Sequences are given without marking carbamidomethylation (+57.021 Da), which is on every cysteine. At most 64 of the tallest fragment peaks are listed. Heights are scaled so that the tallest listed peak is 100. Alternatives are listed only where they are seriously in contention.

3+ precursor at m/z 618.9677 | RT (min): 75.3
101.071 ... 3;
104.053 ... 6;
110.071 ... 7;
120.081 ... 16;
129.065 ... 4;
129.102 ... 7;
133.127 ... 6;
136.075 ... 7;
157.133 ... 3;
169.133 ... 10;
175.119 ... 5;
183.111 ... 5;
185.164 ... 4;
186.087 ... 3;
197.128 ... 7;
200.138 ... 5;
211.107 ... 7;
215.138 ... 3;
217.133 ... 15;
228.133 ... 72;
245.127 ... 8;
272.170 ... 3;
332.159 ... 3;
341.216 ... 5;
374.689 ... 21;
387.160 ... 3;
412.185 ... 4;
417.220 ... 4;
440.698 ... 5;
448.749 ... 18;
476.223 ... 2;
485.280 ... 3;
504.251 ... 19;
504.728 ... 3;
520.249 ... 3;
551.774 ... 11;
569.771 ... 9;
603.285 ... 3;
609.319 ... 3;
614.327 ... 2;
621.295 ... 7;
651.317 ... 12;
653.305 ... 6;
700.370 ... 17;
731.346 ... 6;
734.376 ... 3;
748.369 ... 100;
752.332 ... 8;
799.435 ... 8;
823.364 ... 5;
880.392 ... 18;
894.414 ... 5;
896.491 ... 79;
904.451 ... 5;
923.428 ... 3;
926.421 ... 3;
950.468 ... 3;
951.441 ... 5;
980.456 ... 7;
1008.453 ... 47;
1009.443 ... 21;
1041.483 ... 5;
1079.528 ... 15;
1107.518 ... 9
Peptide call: RAYETMAGAGVPFSANGR (0.99)
PTMs: none
Elemental formula: C79H123N25O25S
Calculated mass: 1853.8843 Da
Precursor mass error: -1.6 ppm
Intensity explained: 65%
Protein match: Metastasis-associated protein MTA2 (MTA2, O94776)
Precursor neutral mass: 1853.881 Da
Stretches of unproven order: R1-E4, A15-G17
Annotation: 175.119: y1, 417.220: y4, 504.251: y5, 651.317: y6, 748.369: y7, 374.689: y7(2+), 904.451: y9, 520.249: b4, 621.295: b5, 752.332: b6, 823.364: b7, 412.185: b7(2+), 880.392: b8, 440.698: b8(2+), 951.441: b9, 476.223: b9(2+), 1008.453: b10, 504.728: b10(2+), 1107.518: b11, 731.346: y7-NH3, 603.285: b5-H2O, 980.456: a10, 1079.528: a11, 101.071: internal AG-CO, 129.065: internal AG, 169.133: internal VP-CO, 186.087: internal AN, 197.128: internal VP, 217.133: internal PF-CO, 228.133: internal AGV, 245.127: internal PF, 332.159: internal PFS, 104.053: imm(M), 120.081: imm(F), 136.075: imm(Y)

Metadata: Source organism: Homo sapiens. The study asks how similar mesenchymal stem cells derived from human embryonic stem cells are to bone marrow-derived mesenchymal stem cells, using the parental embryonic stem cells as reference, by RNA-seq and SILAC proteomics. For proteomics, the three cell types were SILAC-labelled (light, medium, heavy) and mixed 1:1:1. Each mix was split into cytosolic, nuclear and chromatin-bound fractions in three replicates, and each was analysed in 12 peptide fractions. Experimental condition: material: cultured cells; method: SILAC triplex (light, medium, heavy), Q Exactive HCD DDA; mixed cell types: embryonic stem cells, embryonic stem cell-derived MSC, bone marrow-derived MSC; extract: chromatin-bound protein fraction; fraction: 12. Proteolytic enzyme: trypsin. Fragmentation mode: HCD.